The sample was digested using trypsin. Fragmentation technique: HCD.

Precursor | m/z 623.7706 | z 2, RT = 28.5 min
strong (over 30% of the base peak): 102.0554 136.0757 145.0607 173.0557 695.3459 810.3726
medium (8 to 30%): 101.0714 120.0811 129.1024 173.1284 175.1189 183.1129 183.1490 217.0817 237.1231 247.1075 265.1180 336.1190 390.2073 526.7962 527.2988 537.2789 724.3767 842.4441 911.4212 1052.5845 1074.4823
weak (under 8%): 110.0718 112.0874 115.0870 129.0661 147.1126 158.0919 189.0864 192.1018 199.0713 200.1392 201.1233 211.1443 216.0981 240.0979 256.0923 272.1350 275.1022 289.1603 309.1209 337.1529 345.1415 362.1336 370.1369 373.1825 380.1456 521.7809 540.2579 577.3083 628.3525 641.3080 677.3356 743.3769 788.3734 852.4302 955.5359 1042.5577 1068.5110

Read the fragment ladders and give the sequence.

Neutral precursor mass: 1245.527 Da, from m/z 623.7706 at charge 2+.

Take water plus a proton (19.018) as the start and read the y series from the C-terminus:
y1 175.1189: +156.1011 = R
y2 289.1603: +114.0414 = N
y3 390.2073: +101.0470 = T
y4 537.2789: +147.0716 = F
y6 695.3459: +158.0670 = a gap that could be A + S, or G + T
y7 810.3726: +115.0267 = D
y8 911.4212: +101.0486 = T
y9 1074.4823: +163.0611 = Y
Remainder from the last y ion to MH+: 172.05 = a gap that could be D + G

Reading from the N-terminal end, the b series starts at a proton (1.007):
b(n) 173.0557: +172.0484 = a gap that could be D + G
b(n) 336.1190: +163.0633 = Y

Reading, N- to C-terminus: [gap 172.0484]YTD[gap 158.0670]FTNR (unresolved stretches are given as masses).

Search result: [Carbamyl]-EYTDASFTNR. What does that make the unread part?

- [Carbamyl]-E: calculated 172.048, observed 172.0484
- AS: calculated 158.069, observed 158.0670
Its calculated mass is 1245.526 Da, and the precursor gives 1245.527.

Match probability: 0.99
Fragment ions: 175.1189 y1, 289.1603 y2, 390.2073 y3, 537.2789 y4, 695.3459 y6, 810.3726 y7, 911.4212 y8, 1074.4823 y9, 173.0557 b1, 336.1190 b2, 158.0919 y1-NH3, 272.1350 y2-NH3, 373.1825 y3-NH3, 677.3356 y6-H2O, 145.0607 a1, 189.0864 internal-TD-CO, 199.0713 internal-TD-H2O, 216.0981 internal-TN, 217.0817 internal-TD, 237.1231 internal-YT-CO, 247.1075 internal-YT-H2O, 265.1180 internal-YT, 362.1336 internal-YTD-H2O, 380.1456 internal-YTD, 102.0554 immonium E, 112.0874 immonium R-NH3, 120.0811 immonium F, 136.0757 immonium Y